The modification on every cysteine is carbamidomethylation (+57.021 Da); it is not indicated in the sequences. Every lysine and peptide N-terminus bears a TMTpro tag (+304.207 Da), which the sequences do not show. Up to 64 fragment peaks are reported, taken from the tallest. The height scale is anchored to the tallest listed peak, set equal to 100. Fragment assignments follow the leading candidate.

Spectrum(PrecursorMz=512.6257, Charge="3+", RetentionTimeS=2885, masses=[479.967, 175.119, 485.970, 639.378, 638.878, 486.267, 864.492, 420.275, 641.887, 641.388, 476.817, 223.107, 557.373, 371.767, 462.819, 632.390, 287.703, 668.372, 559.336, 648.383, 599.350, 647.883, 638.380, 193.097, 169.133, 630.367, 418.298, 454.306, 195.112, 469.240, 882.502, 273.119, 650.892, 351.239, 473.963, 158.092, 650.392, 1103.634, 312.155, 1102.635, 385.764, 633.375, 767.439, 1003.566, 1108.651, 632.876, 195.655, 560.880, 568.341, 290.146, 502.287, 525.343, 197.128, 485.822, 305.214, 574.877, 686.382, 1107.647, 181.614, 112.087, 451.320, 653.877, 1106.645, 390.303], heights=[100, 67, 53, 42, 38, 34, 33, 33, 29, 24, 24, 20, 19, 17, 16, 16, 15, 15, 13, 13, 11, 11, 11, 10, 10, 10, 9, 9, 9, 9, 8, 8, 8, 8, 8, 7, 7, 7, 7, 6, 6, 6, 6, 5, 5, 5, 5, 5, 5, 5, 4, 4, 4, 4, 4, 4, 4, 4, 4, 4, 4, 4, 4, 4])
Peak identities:
479.967  precursor-H3PO4^3+
175.119  y1
486.267  y4
864.492  y8-H3PO4
420.275  b5-H3PO4^2+
476.817  b6-H3PO4^2+
557.373  b2-NH3
632.390  b9-H3PO4^2+
287.703  b2^2+
668.372  y6-H3PO4
599.350  y5
169.133  PV-CO internal
418.298  b1
195.112  y3^2+
469.240  y4-NH3
273.119  y2-NH3
158.092  y1-NH3
312.155  PVD internal
385.764  b4^2+
767.439  y7-H3PO4
290.146  y2
525.343  b7-H3PO4^2+
197.128  PV internal
305.214  intact tag
574.877  b8-H3PO4^2+
112.087  Imm-R-NH3
390.303  a1
Best match: IRPVS(+79.97)LPVDR 0.99
Modifications: phosphorylation on S5
Calculated monoisotopic mass: 1534.8557 Da
Backbone bonds with an ion: 8 of 9
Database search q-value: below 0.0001
Taxon: Homo sapiens
Measured neutral mass: 1534.855 Da
Order taken from the database: P3-V4

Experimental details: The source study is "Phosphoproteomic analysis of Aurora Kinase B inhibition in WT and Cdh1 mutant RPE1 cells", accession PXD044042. Material from Homo sapiens was analysed. Sample details: strain: RPE1; material: cells; tmt mix: wild type and Cdh1 mutant, barasertib and untreated. The digest was prepared with trypsin. Which instrument and fragmentation? Orbitrap Eclipse and HCD.